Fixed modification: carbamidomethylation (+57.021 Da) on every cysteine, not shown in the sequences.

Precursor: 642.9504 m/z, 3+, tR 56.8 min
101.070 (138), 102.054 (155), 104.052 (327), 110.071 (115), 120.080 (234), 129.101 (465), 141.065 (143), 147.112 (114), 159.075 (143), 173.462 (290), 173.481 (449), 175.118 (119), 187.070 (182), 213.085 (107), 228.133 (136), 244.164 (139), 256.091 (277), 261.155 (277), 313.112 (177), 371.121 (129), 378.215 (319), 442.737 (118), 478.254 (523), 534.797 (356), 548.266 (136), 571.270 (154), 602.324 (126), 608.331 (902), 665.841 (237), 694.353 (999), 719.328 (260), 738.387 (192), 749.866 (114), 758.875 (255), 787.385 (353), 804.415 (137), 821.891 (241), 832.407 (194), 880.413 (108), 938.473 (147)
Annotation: 694.353 -> y(14)(2+), 608.331 -> y(12)(2+), 478.254 -> y(10)(2+), 534.797 -> y(11)(2+), 787.385 -> y(16)(2+), 378.215 -> y(8)(2+), 256.091 -> b(3)-98, 758.875 -> y(15)(2+), 821.891 -> y(17)-98(2+), 665.841 -> y(13)(2+), 120.080 -> immonium F, 187.070 -> b(2), 313.112 -> b(4)-98, 102.054 -> immonium E, 938.473 -> y(10)-17, 159.075 -> a(2), 175.118 -> y(1), 442.737 -> y(9)(2+), 749.866 -> y(15)-18(2+)
ID: ADS[+79.9663]GEGDFLAEGGGVRGPR (confidence 0.99)
Modifications: phosphorylation on S3
Elemental formula: C76H120N25O32P
Monoisotopic mass: 1925.8269 Da
Error: +1.3 ppm
Backbone bonds with an ion: 11 of 18
Protein: Fibrinogen alpha chain (FGA, P02671)
Location: 20-38
Measured neutral mass: 1925.829 Da

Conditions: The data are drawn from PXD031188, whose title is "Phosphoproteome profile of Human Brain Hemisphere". The origin of the sample is Homo sapiens. Tissue lysis with protease/phosphatase inhibitors, DTT/iodoacetamide, trypsin digestion, desalting, TiO2 phosphopeptide enrichment; label-free LC-MS/MS on Orbitrap Fusion, MaxQuant analysis. Conditions of this sample: material: brain, frontal cortex; hemisphere: right; extract: TiO2 phosphopeptide enrichment. Cleavage enzyme: trypsin. Instrument: Orbitrap Fusion (fragmentation by HCD).